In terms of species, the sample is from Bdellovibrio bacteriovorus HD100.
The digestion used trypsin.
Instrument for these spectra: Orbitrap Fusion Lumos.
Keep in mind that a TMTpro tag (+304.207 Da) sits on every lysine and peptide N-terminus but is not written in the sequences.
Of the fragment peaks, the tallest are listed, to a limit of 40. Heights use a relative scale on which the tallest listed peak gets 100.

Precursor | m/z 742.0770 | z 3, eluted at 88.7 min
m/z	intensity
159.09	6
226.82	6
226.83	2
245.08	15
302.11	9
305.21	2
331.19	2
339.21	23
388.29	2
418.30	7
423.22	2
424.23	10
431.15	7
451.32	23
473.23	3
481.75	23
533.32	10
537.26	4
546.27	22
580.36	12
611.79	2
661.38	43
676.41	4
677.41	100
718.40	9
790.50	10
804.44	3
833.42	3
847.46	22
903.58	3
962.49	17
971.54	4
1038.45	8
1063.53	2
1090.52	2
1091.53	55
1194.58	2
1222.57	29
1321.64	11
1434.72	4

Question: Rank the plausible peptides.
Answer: LDQWDEMVLLPEK [high]

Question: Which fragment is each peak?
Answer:
- W immonium, 159.09
- DE internal, 245.08
- WD internal, 302.11
- cleaved tag, 305.21
- y3(2+), 339.21
- b1, 418.30
- WDE internal, 431.15
- y1, 451.32
- b2, 533.32
- y2, 580.36
- b3, 661.38
- y3, 677.41
- y4, 790.50
- b4, 847.46
- y5, 903.58
- b5, 962.49
- a6, 1063.53
- b6, 1091.53
- a7, 1194.58
- b7, 1222.57
- b8, 1321.64
- b9, 1434.72

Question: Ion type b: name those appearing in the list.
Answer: b1, b2, b3, b4, b5, b6, b7, b8 and b9.

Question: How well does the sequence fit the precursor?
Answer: Using the theoretical m/z of 742.0775, one obtains an error of -0.7 ppm.

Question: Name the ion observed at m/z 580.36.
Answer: m/z 580.36 corresponds to y2, i.e. the last 2 residues (EK), charge 1+.